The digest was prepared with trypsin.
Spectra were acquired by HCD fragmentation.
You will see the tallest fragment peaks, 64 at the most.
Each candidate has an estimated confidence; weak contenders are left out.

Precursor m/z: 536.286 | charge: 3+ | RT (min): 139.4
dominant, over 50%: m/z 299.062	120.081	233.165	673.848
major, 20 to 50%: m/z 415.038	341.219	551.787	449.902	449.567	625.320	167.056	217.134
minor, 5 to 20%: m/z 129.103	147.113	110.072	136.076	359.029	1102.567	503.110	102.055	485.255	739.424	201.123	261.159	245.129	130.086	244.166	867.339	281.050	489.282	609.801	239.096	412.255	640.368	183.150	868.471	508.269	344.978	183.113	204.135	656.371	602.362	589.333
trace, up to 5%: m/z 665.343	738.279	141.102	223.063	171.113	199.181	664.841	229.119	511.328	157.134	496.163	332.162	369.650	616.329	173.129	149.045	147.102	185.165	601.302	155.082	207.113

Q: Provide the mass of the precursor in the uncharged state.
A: Computed: 1605.836 Da. Method: (m/z − 1.00728) × 3.

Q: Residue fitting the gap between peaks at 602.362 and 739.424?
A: Delta = 137.062; match: histidine (H) (residue mass 137.059).

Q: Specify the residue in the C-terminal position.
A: Lysine, K.

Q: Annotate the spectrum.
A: 147.113 -> y1; 204.135 -> y2; 489.282 -> y4; 602.362 -> y5; 739.424 -> y6; 868.471 -> y7; 508.269 -> y8^2+; 1102.567 -> y9; 551.787 -> y9^2+; 625.320 -> y10^2+; 673.848 -> y11^2+; 449.567 -> y11^3+; 261.159 -> b2; 129.103 -> y1-H2O; 130.086 -> y1-NH3; 664.841 -> y11-H2O^2+; 665.343 -> y11-NH3^2+; 233.165 -> a2; 217.134 -> internal-PF-CO; 245.129 -> internal-PF; 332.162 -> internal-PFS; 102.055 -> immonium E; 110.072 -> immonium H; 120.081 -> immonium F; 449.902 -> y11^3+ M+1

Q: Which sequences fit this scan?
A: FLPFSFEHIREGK
How sure: firm, 99%
Alternatives: none close